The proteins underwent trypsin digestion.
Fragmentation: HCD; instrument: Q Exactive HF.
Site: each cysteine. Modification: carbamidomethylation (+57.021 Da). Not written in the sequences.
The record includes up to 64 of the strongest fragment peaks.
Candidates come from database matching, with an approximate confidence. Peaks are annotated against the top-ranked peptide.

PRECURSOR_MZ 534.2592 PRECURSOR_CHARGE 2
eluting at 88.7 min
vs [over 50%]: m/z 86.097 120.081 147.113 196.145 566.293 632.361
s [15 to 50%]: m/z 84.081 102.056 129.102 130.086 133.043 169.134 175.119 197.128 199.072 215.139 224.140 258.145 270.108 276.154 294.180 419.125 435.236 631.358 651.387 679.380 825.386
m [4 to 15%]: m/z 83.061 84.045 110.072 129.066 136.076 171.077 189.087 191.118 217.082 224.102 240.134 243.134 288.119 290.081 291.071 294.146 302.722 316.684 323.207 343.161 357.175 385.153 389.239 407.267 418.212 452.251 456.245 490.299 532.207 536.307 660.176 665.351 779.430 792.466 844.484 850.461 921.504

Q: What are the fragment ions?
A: 147.11 y1; 294.18 y2; 407.27 y3; 536.31 y4; 665.35 y5; 825.39 y6; 243.13 b2; 532.21 b4; 129.10 y1-18; 130.09 y1-17; 385.15 b3-18; 102.06 a1; 215.14 a2; 419.13 int CEE; 84.05 immonium E-18; 84.08 immonium K-17; 86.10 immonium L/I; 120.08 immonium F; 133.04 immonium C(cam)

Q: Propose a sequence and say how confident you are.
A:
- EICEELFK | firm

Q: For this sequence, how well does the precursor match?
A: The calculated value is m/z 534.2575, and the resulting error is +3.1 ppm.

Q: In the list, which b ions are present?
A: b2 and b4.